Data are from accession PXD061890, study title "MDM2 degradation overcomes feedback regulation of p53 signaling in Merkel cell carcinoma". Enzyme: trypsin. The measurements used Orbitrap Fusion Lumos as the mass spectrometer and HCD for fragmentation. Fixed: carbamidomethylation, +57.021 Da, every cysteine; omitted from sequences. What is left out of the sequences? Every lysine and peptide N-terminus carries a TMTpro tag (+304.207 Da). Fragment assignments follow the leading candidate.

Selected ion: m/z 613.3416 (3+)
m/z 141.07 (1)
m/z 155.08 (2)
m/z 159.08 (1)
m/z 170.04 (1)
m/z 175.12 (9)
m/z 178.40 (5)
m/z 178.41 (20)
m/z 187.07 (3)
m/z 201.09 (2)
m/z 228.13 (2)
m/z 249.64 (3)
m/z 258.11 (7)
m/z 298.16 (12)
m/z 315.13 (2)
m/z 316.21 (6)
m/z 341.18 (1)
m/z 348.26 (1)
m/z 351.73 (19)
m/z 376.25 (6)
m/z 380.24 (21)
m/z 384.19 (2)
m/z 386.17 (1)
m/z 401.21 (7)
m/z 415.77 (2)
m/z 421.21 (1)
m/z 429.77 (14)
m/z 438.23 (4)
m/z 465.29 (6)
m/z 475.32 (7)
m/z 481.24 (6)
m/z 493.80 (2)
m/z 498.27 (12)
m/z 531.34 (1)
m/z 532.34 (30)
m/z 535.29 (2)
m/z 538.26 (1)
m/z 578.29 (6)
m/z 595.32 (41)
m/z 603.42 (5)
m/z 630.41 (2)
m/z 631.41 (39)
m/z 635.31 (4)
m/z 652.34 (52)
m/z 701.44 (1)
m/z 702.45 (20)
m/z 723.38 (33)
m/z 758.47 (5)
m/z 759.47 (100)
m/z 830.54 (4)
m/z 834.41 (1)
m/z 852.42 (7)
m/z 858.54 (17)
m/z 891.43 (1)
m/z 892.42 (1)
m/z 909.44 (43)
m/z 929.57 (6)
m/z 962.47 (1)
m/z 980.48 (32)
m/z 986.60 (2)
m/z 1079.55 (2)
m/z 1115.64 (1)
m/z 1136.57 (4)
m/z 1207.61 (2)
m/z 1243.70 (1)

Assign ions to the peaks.
175.12 is y1, 401.21 is y3, 498.27 is y4, 249.64 is y4++, 595.32 is y5, 298.16 is y5++, 652.34 is y6, 723.38 is y7, 852.42 is y8, 909.44 is y9, 980.48 is y10, 1079.55 is y11, 1136.57 is y12, 1207.61 is y13, 376.25 is b1, 475.32 is b2, 532.34 is b3, 631.41 is b4, 702.45 is b5, 759.47 is b6, 858.54 is b7, 929.57 is b8, 986.60 is b9, 1115.64 is b10, 1243.70 is b12, 384.19 is y3-NH3, 481.24 is y4-NH3, 578.29 is y5-NH3, 635.31 is y6-NH3, 834.41 is y8-H2O, 891.43 is y9-H2O, 892.42 is y9-NH3, 962.47 is y10-H2O, 348.26 is a1, 603.42 is a4, 830.54 is a7, 155.08 is int. GP, 159.08 is int. GE-CO, 187.07 is int. GE, 201.09 is int. EA, 228.13 is int. GVA, 258.11 is int. AGE, 315.13 is int. GEAG, 421.21 is int. PPPE

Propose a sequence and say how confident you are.
#1 AVGVAGVAGEAGPPPER: 99%

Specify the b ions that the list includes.
b1, b2, b3, b4, b5, b6, b7, b8, b9, b10 and b12.

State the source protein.
DENN domain-containing protein 2B (DENND2B, P78524), residues 338 to 354.

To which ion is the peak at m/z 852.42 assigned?
It is y8 at m/z 852.42: the last 8 residues (EAGPPPER), charge 1+.